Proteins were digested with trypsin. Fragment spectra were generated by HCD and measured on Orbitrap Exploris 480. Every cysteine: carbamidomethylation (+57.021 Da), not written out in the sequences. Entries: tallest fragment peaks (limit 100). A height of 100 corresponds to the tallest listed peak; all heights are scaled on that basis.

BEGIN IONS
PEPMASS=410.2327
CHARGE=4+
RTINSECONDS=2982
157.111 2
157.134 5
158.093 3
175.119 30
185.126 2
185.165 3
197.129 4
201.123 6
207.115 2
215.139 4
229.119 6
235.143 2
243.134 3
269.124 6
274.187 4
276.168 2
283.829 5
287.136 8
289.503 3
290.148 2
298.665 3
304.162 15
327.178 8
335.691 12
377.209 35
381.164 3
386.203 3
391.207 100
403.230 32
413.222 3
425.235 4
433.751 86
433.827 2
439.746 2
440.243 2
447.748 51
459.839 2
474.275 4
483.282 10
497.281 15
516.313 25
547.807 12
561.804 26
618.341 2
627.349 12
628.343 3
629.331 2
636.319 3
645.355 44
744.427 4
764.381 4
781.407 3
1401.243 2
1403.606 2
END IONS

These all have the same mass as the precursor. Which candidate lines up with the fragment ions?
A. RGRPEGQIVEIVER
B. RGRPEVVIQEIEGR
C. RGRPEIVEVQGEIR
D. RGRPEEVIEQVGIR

Chosen: A (RGRPEGQIVEIVER). Per candidate, the matched b and y ions number 14 for A, 3 for B, 3 for C and 2 for D.

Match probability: 99%
Marked peaks:
* 175.119 = y1
* 304.162 = y2
* 403.230 = y3
* 516.313 = y4
* 645.355 = y5
* 744.427 = y6
* 298.665 = b5++
* 327.178 = b6++
* 781.407 = b7
* 391.207 = b7++
* 447.748 = b8++
* 497.281 = b9++
* 561.804 = b10++
* 618.341 = b11++
* 158.093 = y1-NH3
* 287.136 = y2-NH3
* 386.203 = y3-NH3
* 627.349 = y5-H2O
* 290.148 = b5-NH3++
* 636.319 = b6-NH3
* 764.381 = b7-NH3
* 201.123 = int VE-CO
* 215.139 = int EI-CO
* 229.119 = int VE
* 243.134 = int EI